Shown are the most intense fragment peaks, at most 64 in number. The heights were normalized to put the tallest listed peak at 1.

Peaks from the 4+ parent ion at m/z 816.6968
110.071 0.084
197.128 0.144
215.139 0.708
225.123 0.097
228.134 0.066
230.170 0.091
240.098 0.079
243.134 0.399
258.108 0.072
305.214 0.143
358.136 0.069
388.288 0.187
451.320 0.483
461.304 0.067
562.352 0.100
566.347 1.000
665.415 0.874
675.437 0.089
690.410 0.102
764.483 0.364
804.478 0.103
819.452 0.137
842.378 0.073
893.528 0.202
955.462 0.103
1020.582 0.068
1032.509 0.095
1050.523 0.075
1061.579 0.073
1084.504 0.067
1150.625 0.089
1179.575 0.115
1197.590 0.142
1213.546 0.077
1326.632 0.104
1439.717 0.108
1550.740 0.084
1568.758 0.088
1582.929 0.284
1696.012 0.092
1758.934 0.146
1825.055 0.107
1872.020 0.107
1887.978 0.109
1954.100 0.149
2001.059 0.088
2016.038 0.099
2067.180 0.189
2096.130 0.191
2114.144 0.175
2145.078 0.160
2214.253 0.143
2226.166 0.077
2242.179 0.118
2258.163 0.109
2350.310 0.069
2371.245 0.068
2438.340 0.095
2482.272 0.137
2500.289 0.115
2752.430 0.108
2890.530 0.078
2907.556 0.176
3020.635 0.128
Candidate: ELINNELSHFLEEIK(tmtpro)EQEVVDK(tmtpro)
Chance of being right: 0.99
Modifications: a TMTpro tag on K15 and a TMTpro tag on K22
Molecular formula: C133[13C]14H237N31[15N]4O47
Calculated monoisotopic mass: 3262.7582 Da
Mass error: -0.0 ppm
Intensity explained: 76%
Bond coverage: 14 of 21
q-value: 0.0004
Source protein: Protein S100-B (S100b, P04631)
Species: Rattus norvegicus
Order not shown by the fragments: E1-L2, I3-L7, S8-H9, E16-Q17
Assigned peaks:
110.071 0.084 <imm H>
197.128 0.144 <?>
215.139 0.708 <a2>
225.123 0.097 <b2-H2O>
228.134 0.066 <internal IN>
230.170 0.091 <?>
240.098 0.079 <internal EQ-H2O>
243.134 0.399 <b2>
258.108 0.072 <internal EQ>
305.214 0.143 <whole tag>
358.136 0.069 <internal NNE>
388.288 0.187 <?>
451.320 0.483 <y1>
461.304 0.067 <?>
562.352 0.100 <internal K(tmtpro)E>
566.347 1.000 <y2>
665.415 0.874 <y3>
675.437 0.089 <internal EIK(tmtpro)>
690.410 0.102 <internal K(tmtpro)EQ>
764.483 0.364 <y4>
804.478 0.103 <internal EEIK(tmtpro)>
819.452 0.137 <internal K(tmtpro)EQE>
842.378 0.073 <?>
893.528 0.202 <y5>
955.462 0.103 <?>
1020.582 0.068 <?>
1032.509 0.095 <b9-H2O>
1050.523 0.075 <b9>
1061.579 0.073 <?>
1084.504 0.067 <?>
1150.625 0.089 <y7>
1179.575 0.115 <b10-H2O>
1197.590 0.142 <b10>
1213.546 0.077 <?>
1326.632 0.104 <?>
1439.717 0.108 <b12>
1550.740 0.084 <b13-H2O>
1568.758 0.088 <b13>
1582.929 0.284 <y8>
1696.012 0.092 <y9>
1758.934 0.146 <?>
1825.055 0.107 <y10>
1872.020 0.107 <?>
1887.978 0.109 <?>
1954.100 0.149 <y11>
2001.059 0.088 <?>
2016.038 0.099 <?>
2067.180 0.189 <y12>
2096.130 0.191 <b15-H2O>
2114.144 0.175 <b15>
2145.078 0.160 <?>
2214.253 0.143 <y13>
2226.166 0.077 <b16-NH3>
2242.179 0.118 <?>
2258.163 0.109 <?>
2350.310 0.069 <?>
2371.245 0.068 <b17>
2438.340 0.095 <y15>
2482.272 0.137 <b18-H2O>
2500.289 0.115 <b18>
2752.430 0.108 <?>
2890.530 0.078 <y19-H2O>
2907.556 0.176 <?>
3020.635 0.128 <?>

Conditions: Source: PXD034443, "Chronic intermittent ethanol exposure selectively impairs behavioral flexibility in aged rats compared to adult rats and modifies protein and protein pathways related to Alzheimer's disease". This sample is of Rattus norvegicus origin. Sample details: material: hippocampus; time: young adult (8 weeks old at start); tmt mix: ethanol gavage and water gavage rats; fraction: 19. The proteins had been digested by trypsin. The instrument used was Q Exactive HF.